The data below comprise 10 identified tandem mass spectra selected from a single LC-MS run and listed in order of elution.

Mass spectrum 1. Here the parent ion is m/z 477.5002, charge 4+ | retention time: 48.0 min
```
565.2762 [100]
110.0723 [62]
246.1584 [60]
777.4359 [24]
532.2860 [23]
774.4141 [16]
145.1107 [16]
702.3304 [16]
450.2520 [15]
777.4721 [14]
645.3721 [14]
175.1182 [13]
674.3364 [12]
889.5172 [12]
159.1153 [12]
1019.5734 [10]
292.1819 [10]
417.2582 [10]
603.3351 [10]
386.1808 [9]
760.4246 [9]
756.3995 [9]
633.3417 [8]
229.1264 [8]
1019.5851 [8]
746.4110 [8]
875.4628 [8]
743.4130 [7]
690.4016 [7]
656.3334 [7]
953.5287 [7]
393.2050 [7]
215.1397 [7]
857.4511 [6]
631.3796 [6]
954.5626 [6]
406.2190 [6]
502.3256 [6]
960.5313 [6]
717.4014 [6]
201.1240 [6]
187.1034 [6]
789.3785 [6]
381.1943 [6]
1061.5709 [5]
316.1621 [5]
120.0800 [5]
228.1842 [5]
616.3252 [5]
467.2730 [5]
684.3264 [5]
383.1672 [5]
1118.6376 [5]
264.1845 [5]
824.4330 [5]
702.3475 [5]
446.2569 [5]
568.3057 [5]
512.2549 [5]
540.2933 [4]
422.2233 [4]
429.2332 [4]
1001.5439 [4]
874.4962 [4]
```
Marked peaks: 175.12: y1, 246.16: y2, 690.40: y5, 777.44: y6, 1019.57: y8, 1118.64: y9, 603.34: y10^2, 292.18: b1, 450.25: b3, 565.28: b4, 702.33: b5, 789.38: b6, 229.13: y2-NH3, 760.42: y6-NH3, 1001.54: y8-H2O, 684.33: b5-H2O, 386.18: b6-H2O^2, 264.18: a1, 201.12: int IS, 417.26: int SGK(+144.10), 532.29: int SGK(+144.10)D, 110.07: Imm-H, 120.08: Imm-F, 145.11: whole tag
Suggested sequence: (+144.10)-FTGDHSVEISGK(+144.10)DAR (firm, 99%)
Formula: C76[13C]6H131N23[15N]2O27
Cleavages seen: 10 of 14
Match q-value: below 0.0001

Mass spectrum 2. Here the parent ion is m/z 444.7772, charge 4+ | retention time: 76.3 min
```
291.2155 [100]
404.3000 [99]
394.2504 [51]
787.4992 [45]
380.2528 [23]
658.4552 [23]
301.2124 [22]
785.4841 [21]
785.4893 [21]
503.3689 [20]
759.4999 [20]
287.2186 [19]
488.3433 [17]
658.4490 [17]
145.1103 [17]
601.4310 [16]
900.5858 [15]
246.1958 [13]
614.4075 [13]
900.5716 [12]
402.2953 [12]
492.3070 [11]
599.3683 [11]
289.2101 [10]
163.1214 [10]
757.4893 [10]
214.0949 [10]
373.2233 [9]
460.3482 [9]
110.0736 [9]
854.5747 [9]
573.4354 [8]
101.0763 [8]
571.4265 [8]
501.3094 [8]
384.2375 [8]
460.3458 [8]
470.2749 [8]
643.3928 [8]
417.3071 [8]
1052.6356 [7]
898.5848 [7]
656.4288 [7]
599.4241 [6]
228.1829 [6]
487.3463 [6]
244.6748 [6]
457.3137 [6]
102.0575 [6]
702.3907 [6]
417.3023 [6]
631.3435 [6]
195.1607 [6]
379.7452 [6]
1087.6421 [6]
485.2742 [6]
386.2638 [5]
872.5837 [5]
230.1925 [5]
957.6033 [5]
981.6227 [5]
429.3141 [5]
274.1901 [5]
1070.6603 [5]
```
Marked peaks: 291.22: y1, 404.30: y2, 503.37: y3, 417.31: b1, 488.34: b2, 244.67: b2^2, 601.43: b3, 658.45: b4, 787.50: b5, 394.25: b5^2, 900.57: b6, 501.31: b7^2, 274.19: y1-NH3, 614.41: y4-NH3, 492.31: b7-H2O^2, 1070.66: b8-H2O, 460.35: a2, 573.44: a3, 759.50: a5, 872.58: a6, 145.11: whole tag
Suggested sequence: (+144.10)-K(+144.10)ALGELTSGQVLK(+144.10) (firm, 99%)
Formula: C71[13C]9H142N19[15N]3O22
Cleavages seen: 10 of 12
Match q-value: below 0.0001

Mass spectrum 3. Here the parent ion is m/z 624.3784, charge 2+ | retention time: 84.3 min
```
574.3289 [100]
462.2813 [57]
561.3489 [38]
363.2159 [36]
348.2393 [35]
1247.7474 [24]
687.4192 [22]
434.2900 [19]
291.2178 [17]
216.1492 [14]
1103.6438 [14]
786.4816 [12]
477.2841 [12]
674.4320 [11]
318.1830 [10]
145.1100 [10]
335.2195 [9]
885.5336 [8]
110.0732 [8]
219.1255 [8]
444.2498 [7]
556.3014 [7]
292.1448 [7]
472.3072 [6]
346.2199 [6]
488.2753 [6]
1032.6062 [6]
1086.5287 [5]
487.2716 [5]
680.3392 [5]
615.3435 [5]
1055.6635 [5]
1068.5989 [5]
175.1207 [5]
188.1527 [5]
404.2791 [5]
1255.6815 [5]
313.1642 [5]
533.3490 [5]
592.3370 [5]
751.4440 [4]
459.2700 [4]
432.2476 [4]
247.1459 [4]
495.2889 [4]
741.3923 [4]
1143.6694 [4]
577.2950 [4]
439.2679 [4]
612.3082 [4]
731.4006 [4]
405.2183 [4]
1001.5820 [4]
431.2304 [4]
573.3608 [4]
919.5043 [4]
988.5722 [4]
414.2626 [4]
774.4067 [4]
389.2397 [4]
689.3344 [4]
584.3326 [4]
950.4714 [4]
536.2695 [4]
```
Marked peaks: 291.22: y1, 348.24: y2, 477.28: y3, 574.33: y4, 687.42: y5, 786.48: y6, 1032.61: y8, 216.15: b1, 363.22: b2, 462.28: b3, 561.35: b4, 674.43: b5, 459.27: y3-H2O, 188.15: a1, 335.22: a2, 434.29: a3, 247.15: int FV, 145.11: whole tag
Suggested sequence: (+144.10)-AFVVIPEGK(+144.10) (firm, 99%)
Formula: C54[13C]6H98N12[15N]2O14
Cleavages seen: 8 of 8
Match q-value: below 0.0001

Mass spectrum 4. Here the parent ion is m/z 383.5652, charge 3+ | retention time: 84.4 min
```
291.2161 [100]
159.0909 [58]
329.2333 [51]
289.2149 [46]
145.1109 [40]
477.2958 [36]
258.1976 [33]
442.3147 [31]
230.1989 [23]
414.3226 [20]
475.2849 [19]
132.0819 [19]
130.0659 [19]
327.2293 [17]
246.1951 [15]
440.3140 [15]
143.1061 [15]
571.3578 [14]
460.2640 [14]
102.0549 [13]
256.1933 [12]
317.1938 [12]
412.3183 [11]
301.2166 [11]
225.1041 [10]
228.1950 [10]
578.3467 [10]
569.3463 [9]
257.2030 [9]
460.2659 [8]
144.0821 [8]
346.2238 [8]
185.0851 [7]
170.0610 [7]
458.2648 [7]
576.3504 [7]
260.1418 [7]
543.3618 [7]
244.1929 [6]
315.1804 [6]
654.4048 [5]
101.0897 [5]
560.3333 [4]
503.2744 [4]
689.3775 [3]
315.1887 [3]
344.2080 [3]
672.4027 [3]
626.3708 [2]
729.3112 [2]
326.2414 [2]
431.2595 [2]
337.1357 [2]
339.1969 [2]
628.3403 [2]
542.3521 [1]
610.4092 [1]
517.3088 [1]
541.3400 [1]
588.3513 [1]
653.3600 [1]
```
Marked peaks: 291.22: y1, 477.30: y2, 578.35: y3, 258.20: b1, 329.23: b2, 442.31: b3, 571.36: b4, 672.40: b5, 460.27: y2-NH3, 560.33: y3-H2O, 689.38: y4-H2O, 654.40: b5-H2O, 230.20: a1, 414.32: a3, 543.36: a4, 102.05: Imm-E, 159.09: Imm-W, 145.11: whole tag
Suggested sequence: (+144.10)-IALETWK(+144.10) (firm, 99%)
Formula: C49[13C]6H89N11[15N]2O13
Cleavages seen: 6 of 6
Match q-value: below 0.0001

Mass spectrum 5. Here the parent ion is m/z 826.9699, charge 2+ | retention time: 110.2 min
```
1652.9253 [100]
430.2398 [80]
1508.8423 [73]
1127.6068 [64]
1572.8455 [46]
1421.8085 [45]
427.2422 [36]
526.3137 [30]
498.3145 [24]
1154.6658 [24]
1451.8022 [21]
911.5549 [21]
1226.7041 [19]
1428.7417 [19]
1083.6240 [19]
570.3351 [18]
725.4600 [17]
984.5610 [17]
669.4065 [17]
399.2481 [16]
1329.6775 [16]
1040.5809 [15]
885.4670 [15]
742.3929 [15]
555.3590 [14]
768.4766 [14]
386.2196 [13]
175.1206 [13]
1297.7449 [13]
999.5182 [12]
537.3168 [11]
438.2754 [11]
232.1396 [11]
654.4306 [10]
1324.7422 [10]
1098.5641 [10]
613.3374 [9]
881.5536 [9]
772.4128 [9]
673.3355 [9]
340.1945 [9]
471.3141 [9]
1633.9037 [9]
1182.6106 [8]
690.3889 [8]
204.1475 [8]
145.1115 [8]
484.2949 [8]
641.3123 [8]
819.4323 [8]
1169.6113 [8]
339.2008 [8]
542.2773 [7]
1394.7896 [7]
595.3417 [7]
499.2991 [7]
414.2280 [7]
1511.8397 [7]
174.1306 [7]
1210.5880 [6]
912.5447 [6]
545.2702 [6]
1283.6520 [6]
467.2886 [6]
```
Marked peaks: 175.12: y1, 555.36: y5, 654.43: y6, 725.46: y7, 911.55: y8, 1040.58: y9, 1127.61: y10, 1226.70: y11, 1297.74: y12, 1394.79: y13, 1451.80: y14, 427.24: b4, 526.31: b5, 613.34: b6, 742.39: b7, 999.52: b9, 1098.56: b10, 1169.61: b11, 467.29: y4-NH3, 595.34: b6-H2O, 399.25: a4, 498.31: a5, 1652.93: parent, 339.20: int AVAP, 145.11: whole tag
Suggested sequence: (+144.10)-GGPAVSEWAVAPVIR (firm, 99%)
Formula: C73[13C]3H121N20[15N]O20
Cleavages seen: 12 of 14
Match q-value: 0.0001

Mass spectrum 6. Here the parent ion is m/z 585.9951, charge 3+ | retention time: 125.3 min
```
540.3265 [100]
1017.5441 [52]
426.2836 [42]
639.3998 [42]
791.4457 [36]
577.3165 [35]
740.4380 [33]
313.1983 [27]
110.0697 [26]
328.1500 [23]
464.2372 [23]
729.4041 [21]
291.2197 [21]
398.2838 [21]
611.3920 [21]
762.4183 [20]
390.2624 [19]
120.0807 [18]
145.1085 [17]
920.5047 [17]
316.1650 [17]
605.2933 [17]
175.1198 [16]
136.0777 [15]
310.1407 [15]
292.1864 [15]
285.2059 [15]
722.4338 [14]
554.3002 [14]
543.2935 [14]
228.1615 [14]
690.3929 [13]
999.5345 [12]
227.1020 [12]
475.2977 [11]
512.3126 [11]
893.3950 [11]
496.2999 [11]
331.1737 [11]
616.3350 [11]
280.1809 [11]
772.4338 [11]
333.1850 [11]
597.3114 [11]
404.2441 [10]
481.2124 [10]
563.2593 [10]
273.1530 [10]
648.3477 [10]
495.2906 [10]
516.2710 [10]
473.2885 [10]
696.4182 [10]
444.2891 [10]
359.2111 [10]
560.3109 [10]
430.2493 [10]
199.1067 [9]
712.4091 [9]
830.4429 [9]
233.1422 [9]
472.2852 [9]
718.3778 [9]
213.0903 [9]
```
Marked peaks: 175.12: y1, 333.19: y3, 605.29: y7, 718.38: y8, 729.40: b5, 316.17: y3-NH3, 145.11: whole tag
Suggested sequence: (+144.10)-M(+15.99)NPLIPVILSGGAGTR (good, 90%)
Formula: C74[13C]3H134N21[15N]O22S
Cleavages seen: 5 of 15
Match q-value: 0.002

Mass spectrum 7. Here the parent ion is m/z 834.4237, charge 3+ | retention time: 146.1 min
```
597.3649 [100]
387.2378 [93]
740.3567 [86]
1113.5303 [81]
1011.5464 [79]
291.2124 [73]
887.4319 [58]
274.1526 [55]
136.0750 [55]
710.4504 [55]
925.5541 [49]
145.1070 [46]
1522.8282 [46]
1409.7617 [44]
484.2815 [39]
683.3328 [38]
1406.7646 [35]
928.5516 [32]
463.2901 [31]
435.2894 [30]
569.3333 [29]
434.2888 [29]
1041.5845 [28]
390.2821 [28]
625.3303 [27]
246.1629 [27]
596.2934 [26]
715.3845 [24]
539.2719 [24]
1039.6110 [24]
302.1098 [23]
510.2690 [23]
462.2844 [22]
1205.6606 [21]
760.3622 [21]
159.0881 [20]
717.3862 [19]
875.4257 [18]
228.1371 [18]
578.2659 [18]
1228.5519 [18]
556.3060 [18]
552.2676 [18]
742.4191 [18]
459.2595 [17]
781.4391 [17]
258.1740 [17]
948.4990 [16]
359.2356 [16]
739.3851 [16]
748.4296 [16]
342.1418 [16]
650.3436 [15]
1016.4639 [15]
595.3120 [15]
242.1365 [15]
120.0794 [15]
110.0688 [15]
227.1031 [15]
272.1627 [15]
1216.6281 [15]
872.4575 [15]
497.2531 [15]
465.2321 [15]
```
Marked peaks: 291.21: y1, 390.28: y2, 539.27: y3, 596.29: y4, 683.33: y5, 740.36: y6, 887.43: y7, 1016.46: y8, 1113.53: y9, 1228.55: y10, 274.15: b1, 387.24: b2, 484.28: b3, 597.36: b4, 710.45: b5, 1011.55: b8, 359.24: a2, 227.10: int PE, 120.08: Imm-F, 136.08: Imm-Y
Suggested sequence: (+144.10)-EIPIIADDYVDPEFGSGC(+45.99)VK(+144.10) (firm, 99%)
Formula: C106[13C]6H173N23[15N]2O35S2
Cleavages seen: 16 of 19
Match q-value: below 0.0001

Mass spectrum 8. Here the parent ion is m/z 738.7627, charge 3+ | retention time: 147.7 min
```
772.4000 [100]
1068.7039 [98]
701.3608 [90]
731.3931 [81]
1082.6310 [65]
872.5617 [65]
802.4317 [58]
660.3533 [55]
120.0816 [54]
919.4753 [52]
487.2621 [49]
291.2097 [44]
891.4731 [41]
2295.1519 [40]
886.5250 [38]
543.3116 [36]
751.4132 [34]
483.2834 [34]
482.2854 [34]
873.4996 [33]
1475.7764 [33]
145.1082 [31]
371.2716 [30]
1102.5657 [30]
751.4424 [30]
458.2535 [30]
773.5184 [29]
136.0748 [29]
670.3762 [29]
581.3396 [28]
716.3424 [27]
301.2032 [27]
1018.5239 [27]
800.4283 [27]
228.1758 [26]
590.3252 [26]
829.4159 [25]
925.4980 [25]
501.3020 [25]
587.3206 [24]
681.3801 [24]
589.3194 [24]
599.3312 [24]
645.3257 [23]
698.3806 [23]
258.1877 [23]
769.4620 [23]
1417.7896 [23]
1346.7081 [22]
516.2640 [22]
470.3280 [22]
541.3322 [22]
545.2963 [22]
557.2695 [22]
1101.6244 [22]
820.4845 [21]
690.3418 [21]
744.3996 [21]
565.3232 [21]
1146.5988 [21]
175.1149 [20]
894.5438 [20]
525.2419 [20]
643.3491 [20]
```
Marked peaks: 773.52: y6, 1068.70: y9, 487.26: b4, 701.36: b6, 772.40: b7, 919.48: b8, 1018.52: b9, 1146.60: b10, 744.40: a7, 891.47: a8, 120.08: Imm-F, 145.11: whole tag
Suggested sequence: (+144.10)-LGGDVDAFVQPVVAAALK(+144.10)R (good, 90%)
Formula: C95[13C]6H168N26[15N]2O27
Cleavages seen: 7 of 18
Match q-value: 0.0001

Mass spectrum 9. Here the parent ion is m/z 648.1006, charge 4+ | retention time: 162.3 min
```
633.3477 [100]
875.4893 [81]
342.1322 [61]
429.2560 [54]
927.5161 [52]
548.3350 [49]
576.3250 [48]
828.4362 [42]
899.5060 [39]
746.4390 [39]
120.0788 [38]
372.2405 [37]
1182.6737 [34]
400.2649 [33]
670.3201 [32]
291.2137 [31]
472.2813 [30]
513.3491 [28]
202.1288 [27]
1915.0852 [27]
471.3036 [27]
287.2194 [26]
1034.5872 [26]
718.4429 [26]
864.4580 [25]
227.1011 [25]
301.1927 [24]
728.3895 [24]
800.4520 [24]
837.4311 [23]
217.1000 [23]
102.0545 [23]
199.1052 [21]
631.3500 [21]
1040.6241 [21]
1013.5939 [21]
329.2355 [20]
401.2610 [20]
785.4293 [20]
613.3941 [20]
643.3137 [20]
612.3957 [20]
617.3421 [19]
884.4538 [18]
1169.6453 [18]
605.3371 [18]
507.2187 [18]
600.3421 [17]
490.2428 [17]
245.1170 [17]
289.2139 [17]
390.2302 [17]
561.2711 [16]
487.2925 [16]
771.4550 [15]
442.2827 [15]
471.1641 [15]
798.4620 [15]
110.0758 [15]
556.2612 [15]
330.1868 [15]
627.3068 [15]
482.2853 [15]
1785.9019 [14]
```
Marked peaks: 202.13: b1, 372.24: b3, 429.26: b4, 576.33: b5, 633.35: b6, 746.44: b7, 875.49: b8, 1915.09: b17, 287.22: a2, 548.34: a5, 718.44: a7, 342.13: int PED, 102.05: Imm-E, 120.08: Imm-F
Suggested sequence: (+144.10)-GIGGFGLEIVGQRPFLEVPEDES (good, 90%)
Formula: C114[13C]3H181N28[15N]O37
Cleavages seen: 8 of 22
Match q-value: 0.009

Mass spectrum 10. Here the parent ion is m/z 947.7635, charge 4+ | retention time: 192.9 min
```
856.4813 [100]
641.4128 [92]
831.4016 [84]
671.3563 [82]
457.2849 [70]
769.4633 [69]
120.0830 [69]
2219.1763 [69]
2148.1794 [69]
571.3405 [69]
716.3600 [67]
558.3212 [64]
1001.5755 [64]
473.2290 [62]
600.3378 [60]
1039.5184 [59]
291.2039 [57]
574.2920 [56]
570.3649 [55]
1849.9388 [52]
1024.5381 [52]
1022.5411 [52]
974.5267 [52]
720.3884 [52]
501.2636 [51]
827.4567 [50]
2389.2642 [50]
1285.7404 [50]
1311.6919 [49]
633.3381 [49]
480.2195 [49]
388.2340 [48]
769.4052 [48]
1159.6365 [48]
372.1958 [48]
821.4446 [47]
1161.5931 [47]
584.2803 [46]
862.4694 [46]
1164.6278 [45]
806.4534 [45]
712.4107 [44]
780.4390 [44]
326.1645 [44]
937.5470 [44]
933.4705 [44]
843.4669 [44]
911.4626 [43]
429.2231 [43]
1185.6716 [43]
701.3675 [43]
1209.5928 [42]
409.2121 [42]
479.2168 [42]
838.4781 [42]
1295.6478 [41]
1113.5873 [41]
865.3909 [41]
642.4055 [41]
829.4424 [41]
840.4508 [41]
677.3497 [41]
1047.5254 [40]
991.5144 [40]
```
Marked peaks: 716.36: y6, 831.40: y7, 2219.18: y20, 1159.64: y21^2, 2389.26: y22, 457.28: b3, 570.36: b4, 641.41: b5, 769.46: b6, 838.48: b7-H2O, 937.55: b8-H2O, 1164.63: b23-NH3^2
Suggested sequence: (+144.10)-QLALAQSVSTAGQAVAALLQAAHDLLRDDIADNQR (good, 90%)
Formula: C158[13C]3H271N50[15N]O54
Cleavages seen: 9 of 34
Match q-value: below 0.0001

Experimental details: The material is from Acidithiobacillus ferrooxidans ATCC 53993. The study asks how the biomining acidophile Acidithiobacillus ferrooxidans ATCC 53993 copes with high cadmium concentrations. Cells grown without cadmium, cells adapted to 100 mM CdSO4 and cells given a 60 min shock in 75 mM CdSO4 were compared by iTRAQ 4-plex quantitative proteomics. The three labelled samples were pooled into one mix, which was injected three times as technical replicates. Recorded for this sample: strain: ATCC 53993; material: cells; itraq mix: control (114), adapted to 100 mM CdSO4 (115), 60 min shock in 75 mM CdSO4 (116). The proteins underwent trypsin digestion. Spectra were acquired on TripleTOF 5600.